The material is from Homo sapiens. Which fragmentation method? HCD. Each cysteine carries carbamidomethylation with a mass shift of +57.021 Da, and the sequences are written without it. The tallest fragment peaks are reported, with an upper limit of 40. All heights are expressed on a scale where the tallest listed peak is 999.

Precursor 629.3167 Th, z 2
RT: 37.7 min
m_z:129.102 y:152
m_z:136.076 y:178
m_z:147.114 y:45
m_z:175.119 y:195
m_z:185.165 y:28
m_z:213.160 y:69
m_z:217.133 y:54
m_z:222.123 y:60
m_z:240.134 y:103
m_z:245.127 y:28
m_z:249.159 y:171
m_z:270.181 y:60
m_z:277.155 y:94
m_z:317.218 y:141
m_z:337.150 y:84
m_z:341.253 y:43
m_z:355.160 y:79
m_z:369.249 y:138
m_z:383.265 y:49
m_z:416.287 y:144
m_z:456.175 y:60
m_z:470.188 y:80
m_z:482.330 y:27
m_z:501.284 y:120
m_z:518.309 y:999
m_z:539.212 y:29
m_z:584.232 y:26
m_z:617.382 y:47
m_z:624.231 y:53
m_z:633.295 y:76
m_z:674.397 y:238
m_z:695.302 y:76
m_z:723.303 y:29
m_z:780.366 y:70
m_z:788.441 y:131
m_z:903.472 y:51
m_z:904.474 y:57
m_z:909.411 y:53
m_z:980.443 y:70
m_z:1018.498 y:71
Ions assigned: 175.119 (y1) | 217.133 (int(PF-CO)) | 222.123 (b2-H2O) | 240.134 (b2) | 245.127 (int(PF)) | 337.150 (b3-H2O) | 355.160 (b3) | 470.188 (b4) | 501.284 (y4-NH3) | 518.309 (y4) | 584.232 (b5) | 617.382 (y5) | 624.231 (b6-NH3) | 674.397 (y6) | 723.303 (b7-NH3) | 788.441 (y7) | 903.472 (y8) | 904.474 (y8 13C) | 1018.498 (y9)
Leading candidate: (-17.03)-QKDDNGVPFVR
Certainty: high
PTMs: cyclisation to pyroglutamate on the N-terminus
Formula: C55H84N16O18
Monoisotopic mass: 1256.6150 Da
Error: +3.1 ppm
Backbone bonds with an ion: 7 of 10
Observed mass: 1256.619 Da